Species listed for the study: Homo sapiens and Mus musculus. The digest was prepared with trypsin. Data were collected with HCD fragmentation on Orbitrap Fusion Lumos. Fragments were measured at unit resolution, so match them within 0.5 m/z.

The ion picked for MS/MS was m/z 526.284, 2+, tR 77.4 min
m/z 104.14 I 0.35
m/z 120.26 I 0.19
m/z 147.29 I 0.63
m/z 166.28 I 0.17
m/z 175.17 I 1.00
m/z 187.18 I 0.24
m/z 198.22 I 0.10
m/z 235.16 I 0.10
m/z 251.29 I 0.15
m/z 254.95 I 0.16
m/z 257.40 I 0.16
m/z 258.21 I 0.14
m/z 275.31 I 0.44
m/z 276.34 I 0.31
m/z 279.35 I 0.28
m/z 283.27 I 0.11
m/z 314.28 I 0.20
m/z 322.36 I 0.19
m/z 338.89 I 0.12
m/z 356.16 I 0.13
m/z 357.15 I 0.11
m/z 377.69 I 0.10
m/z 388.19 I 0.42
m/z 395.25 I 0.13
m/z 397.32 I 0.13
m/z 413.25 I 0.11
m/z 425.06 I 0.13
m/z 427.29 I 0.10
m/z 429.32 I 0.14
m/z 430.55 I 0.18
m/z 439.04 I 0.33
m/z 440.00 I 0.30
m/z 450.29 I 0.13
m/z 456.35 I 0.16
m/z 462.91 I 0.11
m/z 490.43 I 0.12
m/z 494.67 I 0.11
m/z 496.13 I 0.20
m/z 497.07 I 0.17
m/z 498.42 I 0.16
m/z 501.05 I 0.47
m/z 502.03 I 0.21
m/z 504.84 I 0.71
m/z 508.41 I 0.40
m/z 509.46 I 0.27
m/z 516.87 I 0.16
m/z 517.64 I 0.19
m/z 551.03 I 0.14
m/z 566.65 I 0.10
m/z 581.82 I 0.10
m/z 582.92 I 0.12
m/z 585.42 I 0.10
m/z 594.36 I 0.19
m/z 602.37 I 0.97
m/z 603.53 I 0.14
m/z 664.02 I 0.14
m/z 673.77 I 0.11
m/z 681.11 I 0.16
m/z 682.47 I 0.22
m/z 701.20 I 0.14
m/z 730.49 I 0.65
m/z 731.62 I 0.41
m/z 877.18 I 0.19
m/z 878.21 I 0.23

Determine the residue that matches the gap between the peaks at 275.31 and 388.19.
That is a gap of 112.88, so it matches leucine or isoleucine (L/I) (residue mass 113.08).

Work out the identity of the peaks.
147.29 (y_1 +K), 275.31 (y_2 +Q), 388.19 (y_3 +I), 501.05 (y_4 +L), 251.29 (y_4 2+), 602.37 (y_5 +T), 730.49 (y_6 +Q), 175.17 (b_1 +(+43.01)-M), 450.29 (b_3 +FQ), 585.42 (y_5-NH3), 104.14 (imm(M)), 120.26 (imm(F)), 502.03 (y_4 iso1), 603.53 (y_5 iso1)

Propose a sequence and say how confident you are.
(+43.01)-MFQTLIQK, 0.90